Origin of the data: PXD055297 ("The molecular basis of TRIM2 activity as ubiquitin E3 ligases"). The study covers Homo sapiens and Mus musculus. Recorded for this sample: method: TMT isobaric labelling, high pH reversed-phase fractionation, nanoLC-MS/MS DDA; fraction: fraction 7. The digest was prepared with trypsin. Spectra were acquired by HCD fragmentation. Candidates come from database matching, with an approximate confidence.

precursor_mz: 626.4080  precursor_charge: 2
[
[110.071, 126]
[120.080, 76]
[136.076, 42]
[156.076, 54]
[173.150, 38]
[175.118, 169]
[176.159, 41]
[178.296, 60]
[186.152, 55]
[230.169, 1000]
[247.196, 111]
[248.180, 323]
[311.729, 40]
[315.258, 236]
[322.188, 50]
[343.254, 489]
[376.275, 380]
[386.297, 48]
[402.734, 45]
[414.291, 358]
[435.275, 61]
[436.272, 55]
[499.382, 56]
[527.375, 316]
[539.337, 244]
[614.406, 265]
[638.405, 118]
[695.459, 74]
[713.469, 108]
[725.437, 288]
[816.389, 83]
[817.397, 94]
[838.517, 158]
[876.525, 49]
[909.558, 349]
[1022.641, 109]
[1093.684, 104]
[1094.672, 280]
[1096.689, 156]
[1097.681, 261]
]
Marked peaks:
376.275 → y1 +K[TMT6plex]
539.337 → y2 +Y
638.405 → y3 +V
725.437 → y4 +S
838.517 → y5 +L
909.558 → y6 +A
343.254 → b1 +[TMT6plex]-I
414.291 → b2 +A
527.375 → b3 +L
614.406 → b4 +S
713.469 → b5 +V
695.459 → b5-H2O
315.258 → a1
386.297 → a2
499.382 → a3
136.076 → immonium Y
230.169 → intact tag
Best candidate: [TMT6plex]-IALSVYK[TMT6plex] [confident, 99%]
Modifications: a TMT 6/10/11-plex tag on the N-terminus and a TMT 6/10/11-plex tag on K7
Chemical formula: C54[13C]8H104N10[15N]2O14
Calculated mass: 1250.8004 Da
Precursor mass error: +0.8 ppm
Bond coverage: 6 of 6
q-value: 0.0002
Species: Mus musculus
Precursor neutral mass: 1250.801 Da
Residues the ladder does not order: none